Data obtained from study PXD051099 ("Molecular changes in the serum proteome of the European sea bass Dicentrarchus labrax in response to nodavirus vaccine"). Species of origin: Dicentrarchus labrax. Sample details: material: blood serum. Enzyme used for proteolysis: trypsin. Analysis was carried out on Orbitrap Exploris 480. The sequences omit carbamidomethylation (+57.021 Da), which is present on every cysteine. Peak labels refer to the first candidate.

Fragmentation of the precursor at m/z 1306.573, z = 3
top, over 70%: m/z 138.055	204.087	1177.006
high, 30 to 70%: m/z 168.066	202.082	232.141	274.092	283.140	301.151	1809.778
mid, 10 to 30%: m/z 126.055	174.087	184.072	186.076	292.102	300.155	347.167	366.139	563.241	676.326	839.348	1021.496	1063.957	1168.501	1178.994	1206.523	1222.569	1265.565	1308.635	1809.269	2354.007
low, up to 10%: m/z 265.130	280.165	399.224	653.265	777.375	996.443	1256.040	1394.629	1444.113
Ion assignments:
  174.09 y3^2
  184.07 b2-H2O
  202.08 b2
  232.14 y2
  283.14 b3-H2O
  301.15 b3
  347.17 y3
  399.22 int(PSLT)
  563.24 y5
  676.33 y6
  777.38 y7
  1021.50 y9
  1063.96 y21^2
  1168.50 y23-NH3^2
  1177.01 y23^2
  1206.52 y35^3
  1222.57 y12
  1394.63 y14
  1444.11 y28^2
  1809.27 y35^2
  1809.78 y35^2 13C
Best match: NSVPSLTSNMFCAGVPEGGKDSCQGDSGGPFTLTDDGR
Confidence: 0.90
Runners-up: nothing close
Chemical formula: C160H249N47O62S3
Theoretical neutral mass: 3916.6938 Da
Cleavages seen: 13 of 37
Observed mass: 3916.697 Da